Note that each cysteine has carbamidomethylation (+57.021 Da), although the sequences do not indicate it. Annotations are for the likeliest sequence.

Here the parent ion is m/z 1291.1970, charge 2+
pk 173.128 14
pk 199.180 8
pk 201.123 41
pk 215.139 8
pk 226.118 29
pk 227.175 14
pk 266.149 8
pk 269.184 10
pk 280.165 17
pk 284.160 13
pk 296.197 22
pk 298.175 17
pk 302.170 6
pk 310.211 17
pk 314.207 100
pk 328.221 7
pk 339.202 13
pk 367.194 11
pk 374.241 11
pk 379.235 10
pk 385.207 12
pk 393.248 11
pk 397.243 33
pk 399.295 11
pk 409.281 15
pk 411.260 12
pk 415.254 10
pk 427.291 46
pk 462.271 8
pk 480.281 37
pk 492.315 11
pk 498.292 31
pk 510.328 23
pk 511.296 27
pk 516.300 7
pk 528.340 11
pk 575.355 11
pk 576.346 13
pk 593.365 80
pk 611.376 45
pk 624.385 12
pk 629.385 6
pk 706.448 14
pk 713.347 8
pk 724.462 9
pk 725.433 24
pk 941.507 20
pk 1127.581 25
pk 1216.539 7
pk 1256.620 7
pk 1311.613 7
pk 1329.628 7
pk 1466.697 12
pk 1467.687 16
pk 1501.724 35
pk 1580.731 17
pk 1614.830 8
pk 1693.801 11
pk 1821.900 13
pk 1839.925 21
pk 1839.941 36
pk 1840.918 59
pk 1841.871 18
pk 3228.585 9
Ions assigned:
m/z 173.128: a2
m/z 199.180: int. LL-CO
m/z 201.123: b2
m/z 215.139: int. LT
m/z 226.118: int. PQ
m/z 227.175: int. LL
m/z 296.197: b3-H2O
m/z 310.211: int. LLT-H2O
m/z 314.207: b3
m/z 328.221: int. LLT
m/z 339.202: int. IPQ
m/z 374.241: y3
m/z 399.295: a4
m/z 409.281: b4-H2O
m/z 427.291: b4
m/z 510.328: b5-H2O
m/z 511.296: y4
m/z 528.340: b5
m/z 611.376: b6-H2O
m/z 624.385: y5
m/z 629.385: b6
m/z 724.462: b7-H2O
m/z 725.433: y6
m/z 941.507: y8
m/z 1127.581: y9
m/z 1256.620: y10
m/z 1501.724: y13
m/z 1614.830: y14
m/z 1821.900: y16-H2O
m/z 1839.925: y16
m/z 1839.941: b17-NH3
Proposed peptides:
1) SLLLTTIPQIGSTEWSETLHNLK | high, 99%
Elemental formula: C116H189N29O37
Precursor error: -0.2 ppm
Bonds covered: 15 of 22
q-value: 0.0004
Measured neutral mass: 2580.379 Da
Residues the ladder does not order: S1-L2, P8-Q9, G11-T13, S16-E17, N21-K23

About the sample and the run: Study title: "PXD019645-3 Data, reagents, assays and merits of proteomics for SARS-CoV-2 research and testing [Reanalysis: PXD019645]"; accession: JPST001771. Experimental condition: material: cells. The enzyme used for digestion was trypsin. MS/MS acquired on Orbitrap Fusion Lumos.